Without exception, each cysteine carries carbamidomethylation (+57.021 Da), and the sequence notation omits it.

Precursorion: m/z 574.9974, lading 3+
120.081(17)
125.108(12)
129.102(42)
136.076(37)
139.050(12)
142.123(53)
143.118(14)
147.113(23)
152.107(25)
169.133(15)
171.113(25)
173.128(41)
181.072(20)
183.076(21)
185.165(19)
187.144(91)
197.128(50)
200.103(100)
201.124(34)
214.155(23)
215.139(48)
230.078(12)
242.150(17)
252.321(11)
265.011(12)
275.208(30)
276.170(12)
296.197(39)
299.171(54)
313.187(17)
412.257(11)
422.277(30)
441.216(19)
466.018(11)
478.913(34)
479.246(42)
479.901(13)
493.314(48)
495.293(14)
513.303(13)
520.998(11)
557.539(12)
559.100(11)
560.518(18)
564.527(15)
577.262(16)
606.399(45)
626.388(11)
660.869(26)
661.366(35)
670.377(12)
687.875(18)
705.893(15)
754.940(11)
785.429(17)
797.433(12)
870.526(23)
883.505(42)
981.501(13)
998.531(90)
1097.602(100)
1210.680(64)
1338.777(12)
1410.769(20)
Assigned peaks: {"immonium F": 120.081, "y1-H2O": 129.102, "immonium Y": 136.076, "int. VA-CO": 143.118, "y1": 147.113, "int. VA": 171.113, "int. TV-CO": 173.128, "a2": 187.144, "b2-H2O": 197.128, "int. AQ": 200.103, "int. TV": 201.124, "int. QI-CO": 214.155, "b2": 215.139, "int. DN": 230.078, "int. QI": 242.150, "y2": 275.208, "int. FK": 276.170, "b3-H2O": 296.197, "int. VAQ": 299.171, "int. AQI": 313.187, "int. VAQI": 412.257, "y3": 422.277, "y4": 493.314, "b5-H2O": 495.293, "b5": 513.303, "y5": 606.399, "b6": 626.388, "y11-H2O^2": 660.869, "y11-NH3^2": 661.366, "y7": 883.505, "y8-NH3": 981.501, "y8": 998.531, "y9": 1097.602, "y10": 1210.680}
Leading candidate: LTVAQIVDNYLAFKK
Estimated probability: 99%
Theoretical neutral mass: 1721.9716 Da; Mass error: -0.7 ppm; Backbone bonds with an ion: 10 of 14; Protein: Mortality factor 4-like protein 1 (LOC113503616, A0A7E5WM95); Taxon: Trichoplusia ni; Measured neutral mass: 1721.970 Da

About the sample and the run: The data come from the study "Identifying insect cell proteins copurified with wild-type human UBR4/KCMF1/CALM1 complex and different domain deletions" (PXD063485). Sample source (organism): Trichoplusia ni. Recorded for this sample: strain: High Five cells; material: purified recombinant human UBR4/KCMF1/CALM1 complex with copurified insect proteins; extract: HisTrap affinity and size-exclusion purification. The proteins had been digested by trypsin. Setup: Orbitrap Exploris 480, HCD.